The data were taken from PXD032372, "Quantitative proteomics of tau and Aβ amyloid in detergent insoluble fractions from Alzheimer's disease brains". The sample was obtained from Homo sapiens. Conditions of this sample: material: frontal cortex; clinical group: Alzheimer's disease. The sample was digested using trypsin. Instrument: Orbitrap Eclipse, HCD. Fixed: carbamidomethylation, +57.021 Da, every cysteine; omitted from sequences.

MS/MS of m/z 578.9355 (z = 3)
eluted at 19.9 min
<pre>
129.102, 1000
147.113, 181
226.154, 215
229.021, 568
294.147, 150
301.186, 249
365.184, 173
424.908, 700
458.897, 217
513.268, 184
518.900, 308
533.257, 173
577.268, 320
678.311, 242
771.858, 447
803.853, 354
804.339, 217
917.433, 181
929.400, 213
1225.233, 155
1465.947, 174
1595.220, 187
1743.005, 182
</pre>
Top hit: KPAEDEW(+15.99)GKTPDAM(+15.99)K (prob. 70%); or other (prob. 30%)
Precursor neutral mass: 1733.785 Da
Peak annotations:
ion	m/z
y1-H2O	129.102
y1	147.113
b2	226.154
y2	294.147
y3-CH4SO	301.186
y3	365.184
y5-CH4SO	513.268
y9++	533.257
y5	577.268
y6	678.311
y14-CH4SO++	771.858
y14++	803.853
b8	929.400